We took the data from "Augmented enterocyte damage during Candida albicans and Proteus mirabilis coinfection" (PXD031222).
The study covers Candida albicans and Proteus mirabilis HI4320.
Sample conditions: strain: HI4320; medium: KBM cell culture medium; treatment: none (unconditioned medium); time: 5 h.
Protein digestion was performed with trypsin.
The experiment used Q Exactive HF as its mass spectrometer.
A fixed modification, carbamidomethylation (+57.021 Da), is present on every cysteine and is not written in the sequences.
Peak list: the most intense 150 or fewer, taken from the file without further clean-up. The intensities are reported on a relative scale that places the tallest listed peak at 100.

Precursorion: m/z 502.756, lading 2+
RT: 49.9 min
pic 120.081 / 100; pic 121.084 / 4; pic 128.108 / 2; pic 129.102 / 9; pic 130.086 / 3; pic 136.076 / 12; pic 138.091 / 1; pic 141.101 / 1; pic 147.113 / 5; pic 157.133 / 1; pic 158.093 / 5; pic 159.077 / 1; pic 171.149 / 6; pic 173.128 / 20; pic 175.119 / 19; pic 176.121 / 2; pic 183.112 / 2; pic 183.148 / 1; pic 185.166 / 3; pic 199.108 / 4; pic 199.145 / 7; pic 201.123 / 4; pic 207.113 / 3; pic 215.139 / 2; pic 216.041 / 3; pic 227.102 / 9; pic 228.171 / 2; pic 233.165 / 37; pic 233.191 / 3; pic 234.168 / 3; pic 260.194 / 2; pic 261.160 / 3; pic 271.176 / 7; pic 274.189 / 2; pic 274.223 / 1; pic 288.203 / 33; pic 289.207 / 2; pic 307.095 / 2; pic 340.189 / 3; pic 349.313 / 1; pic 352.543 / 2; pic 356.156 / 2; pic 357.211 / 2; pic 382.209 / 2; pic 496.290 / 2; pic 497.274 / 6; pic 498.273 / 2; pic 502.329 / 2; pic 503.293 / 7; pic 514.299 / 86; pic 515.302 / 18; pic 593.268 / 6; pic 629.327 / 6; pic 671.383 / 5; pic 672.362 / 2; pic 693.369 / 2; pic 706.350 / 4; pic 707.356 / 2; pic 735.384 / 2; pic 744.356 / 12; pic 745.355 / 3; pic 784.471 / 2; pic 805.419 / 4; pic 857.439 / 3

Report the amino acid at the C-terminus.
R = arginine.

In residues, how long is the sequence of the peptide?
It has 8 residues.

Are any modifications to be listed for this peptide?
Nope.

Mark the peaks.
* 175.119 = y1
* 288.203 = y2
* 514.299 = y4
* 629.327 = y5
* 744.356 = y6
* 857.439 = y7
* 261.160 = b2
* 158.093 = y1-NH3
* 271.176 = y2-NH3
* 496.290 = y4-H2O
* 497.274 = y4-NH3
* 233.165 = a2
* 199.108 = internal PE-CO
* 227.102 = internal PE
* 340.189 = internal PEL
* 120.081 = Imm-F
* 121.084 = Imm-F isotope
* 176.121 = y1 isotope
* 234.168 = a2 isotope
* 289.207 = y2 isotope
* 498.273 = y4-NH3 isotope
* 515.302 = y4 isotope
* 745.355 = y6 isotope

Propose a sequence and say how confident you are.
FIDDPELR
Chance of being right: 0.99